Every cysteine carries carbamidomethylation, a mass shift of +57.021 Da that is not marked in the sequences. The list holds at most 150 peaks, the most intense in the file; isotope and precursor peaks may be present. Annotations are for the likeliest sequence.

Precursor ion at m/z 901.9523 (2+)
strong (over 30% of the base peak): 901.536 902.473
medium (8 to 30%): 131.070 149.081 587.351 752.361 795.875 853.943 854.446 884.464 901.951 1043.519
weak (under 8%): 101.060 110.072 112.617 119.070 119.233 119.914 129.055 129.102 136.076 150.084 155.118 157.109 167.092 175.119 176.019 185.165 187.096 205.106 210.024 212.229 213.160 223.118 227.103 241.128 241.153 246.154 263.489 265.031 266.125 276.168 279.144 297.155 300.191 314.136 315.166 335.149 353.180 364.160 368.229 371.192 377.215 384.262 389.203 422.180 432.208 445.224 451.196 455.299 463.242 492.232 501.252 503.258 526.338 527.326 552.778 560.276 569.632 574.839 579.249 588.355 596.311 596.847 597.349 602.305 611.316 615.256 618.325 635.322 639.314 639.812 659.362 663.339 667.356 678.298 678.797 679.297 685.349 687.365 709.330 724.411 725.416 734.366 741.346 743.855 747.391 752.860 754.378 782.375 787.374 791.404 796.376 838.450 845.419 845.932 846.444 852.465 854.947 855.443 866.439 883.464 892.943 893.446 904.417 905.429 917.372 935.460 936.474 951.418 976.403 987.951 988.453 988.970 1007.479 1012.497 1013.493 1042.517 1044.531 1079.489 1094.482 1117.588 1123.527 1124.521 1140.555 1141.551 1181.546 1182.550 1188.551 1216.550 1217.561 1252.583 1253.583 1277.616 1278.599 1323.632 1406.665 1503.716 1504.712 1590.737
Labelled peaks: 175.119 (y(1)+ +R), 276.168 (y(2)+ +T), 377.215 (y(3)+ +T), 587.351 (y(5)+ +PL), 724.411 (y(6)+ +H), 852.465 (y(7)+ +Q), 1012.497 (y(8)+ +C), 1140.555 (y(9)+ +Q), 1277.616 (y(10)+ +H), 639.314 (y(10)++), 1406.665 (y(11)+ +E), 1503.716 (y(12)+ +P), 752.361 (y(12)++), 1590.737 (y(13)+ +S), 795.875 (y(13)++), 845.419 (y(14)++ +V), 213.160 (b(2)+ +LV), 300.191 (b(3)+ +S), 663.339 (b(6)+ +PEH), 791.404 (b(7)+ +Q), 1079.489 (b(9)+ +CQ), 1216.550 (b(10)+ +H), 157.109 (y(1)-H2O+), 1123.527 (y(9)-NH3+), 743.855 (y(12)-NH3++), 185.165 (a(2)+), 1188.551 (a(10)+), 892.943 (prec-H2O++), 893.446 (prec-NH3++), 901.951 (prec++), 314.136 (int. SPE), 364.160 (int. PEH), 451.196 (int. SPEH), 110.072 (Imm-H), 588.355 (y(5)+ iso1), 639.812 (y(10)++ iso1), 725.416 (y(6)+ iso1), 752.860 (y(12)++ iso1), 796.376 (y(13)++ iso1), 1013.493 (y(8)+ iso1), 1141.551 (y(9)+ iso1), 1217.561 (b(10)+ iso1), 1504.712 (y(12)+ iso1)
Top hit: LVSPEHQCQHPLTTR
Assignment confidence: 0.99
PTMs: only the fixed ones; Calculated mass: 1801.8894 Da; Error: +0.4 ppm; Explained intensity: 30%; Bond coverage: 13 of 14; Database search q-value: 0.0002; Protein: Latent-transforming growth factor beta-binding protein 3 (LTBP3, Q9NS15); Taxon: Homo sapiens; Neutral mass: 1801.890 Da; Stretches of unproven order: P11-L12

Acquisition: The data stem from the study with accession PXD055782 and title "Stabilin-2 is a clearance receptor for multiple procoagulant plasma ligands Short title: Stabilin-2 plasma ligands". The sample is from Homo sapiens. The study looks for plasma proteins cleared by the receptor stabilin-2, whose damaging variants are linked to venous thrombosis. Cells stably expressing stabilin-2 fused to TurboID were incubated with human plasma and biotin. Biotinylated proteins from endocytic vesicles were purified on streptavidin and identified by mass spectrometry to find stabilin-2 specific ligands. Experimental condition: material: cultured cells incubated with human plasma; treatment: human plasma and biotin (TurboID proximity labeling); extract: streptavidin pull-down of biotinylated proteins. Proteolytic enzyme: trypsin. Acquisition: HCD on Q Exactive.